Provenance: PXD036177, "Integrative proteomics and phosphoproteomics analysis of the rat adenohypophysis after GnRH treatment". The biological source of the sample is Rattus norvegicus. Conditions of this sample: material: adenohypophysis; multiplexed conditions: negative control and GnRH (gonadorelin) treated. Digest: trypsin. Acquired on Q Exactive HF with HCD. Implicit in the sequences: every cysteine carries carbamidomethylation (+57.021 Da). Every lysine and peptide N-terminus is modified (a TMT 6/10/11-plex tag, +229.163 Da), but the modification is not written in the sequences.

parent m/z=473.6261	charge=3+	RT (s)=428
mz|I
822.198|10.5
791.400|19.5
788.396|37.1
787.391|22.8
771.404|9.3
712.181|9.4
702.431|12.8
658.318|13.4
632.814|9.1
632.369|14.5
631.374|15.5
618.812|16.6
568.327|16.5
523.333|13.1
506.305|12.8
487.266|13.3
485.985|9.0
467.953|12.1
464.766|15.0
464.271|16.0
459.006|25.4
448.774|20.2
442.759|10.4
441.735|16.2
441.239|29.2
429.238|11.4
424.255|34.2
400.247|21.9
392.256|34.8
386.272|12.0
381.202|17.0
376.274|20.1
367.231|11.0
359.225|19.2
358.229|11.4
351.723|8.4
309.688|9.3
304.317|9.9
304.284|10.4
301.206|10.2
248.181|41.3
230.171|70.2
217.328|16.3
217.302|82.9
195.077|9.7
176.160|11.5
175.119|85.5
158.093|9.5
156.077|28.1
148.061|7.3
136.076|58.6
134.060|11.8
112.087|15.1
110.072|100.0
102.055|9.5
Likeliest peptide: RHPPPQTK
Confidence in the match: fairly confident
Other contenders: none in contention
Mods: only the fixed ones; Chemical formula: C58[13C]8H109N17[15N]2O15; Share of listed intensity explained: 28%; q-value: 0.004; Source protein: DIS3-like exonuclease 2 (Dis3l2, A0A0G2K6W6); Order not fixed by the main ion series: P5-T7
Fragment annotation: 110.072: Imm-H, 112.087: Imm-R-NH3, 230.171: whole tag, 351.723: y(4)++, 359.225: b(4)++, 376.274: y(1)+, 386.272: b(1)+, 400.247: y(5)++, 448.774: y(6)++, 467.953: precursor-NH3+++, 506.305: b(2)-NH3+, 523.333: b(2)+, 702.431: y(4)+